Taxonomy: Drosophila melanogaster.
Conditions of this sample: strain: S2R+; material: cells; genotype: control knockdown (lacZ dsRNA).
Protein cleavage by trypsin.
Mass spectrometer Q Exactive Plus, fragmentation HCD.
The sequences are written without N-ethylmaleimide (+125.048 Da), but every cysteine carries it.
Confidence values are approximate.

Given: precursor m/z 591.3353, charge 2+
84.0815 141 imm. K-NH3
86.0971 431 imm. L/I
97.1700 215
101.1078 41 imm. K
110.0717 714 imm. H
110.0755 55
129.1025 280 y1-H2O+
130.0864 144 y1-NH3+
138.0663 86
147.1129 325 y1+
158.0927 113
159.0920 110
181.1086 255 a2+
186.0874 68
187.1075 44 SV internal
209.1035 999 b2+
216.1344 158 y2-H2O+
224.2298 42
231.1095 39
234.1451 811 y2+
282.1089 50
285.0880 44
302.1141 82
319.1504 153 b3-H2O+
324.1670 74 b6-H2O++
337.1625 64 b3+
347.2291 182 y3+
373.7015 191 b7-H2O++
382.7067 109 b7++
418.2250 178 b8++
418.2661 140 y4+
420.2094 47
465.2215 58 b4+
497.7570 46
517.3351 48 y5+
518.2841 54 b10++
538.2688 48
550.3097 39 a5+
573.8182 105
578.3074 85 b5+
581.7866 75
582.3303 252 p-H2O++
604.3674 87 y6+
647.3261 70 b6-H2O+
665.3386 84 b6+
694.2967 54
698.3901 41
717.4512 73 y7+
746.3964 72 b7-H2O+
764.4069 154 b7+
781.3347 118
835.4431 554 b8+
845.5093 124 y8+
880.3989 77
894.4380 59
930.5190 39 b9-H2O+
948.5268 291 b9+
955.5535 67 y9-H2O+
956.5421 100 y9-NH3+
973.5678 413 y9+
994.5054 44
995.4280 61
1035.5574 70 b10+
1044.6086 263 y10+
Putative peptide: HAQQLSVAISK, confident
PTMs: none
Monoisotopic mass: 1180.6564 Da
Precursor error: -0.3 ppm
Share of listed intensity explained: 83%
Bonds covered: 10 of 10
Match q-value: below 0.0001
Organism: Drosophila melanogaster
Measured neutral mass: 1180.656 Da
Order not fixed by the main ion series: none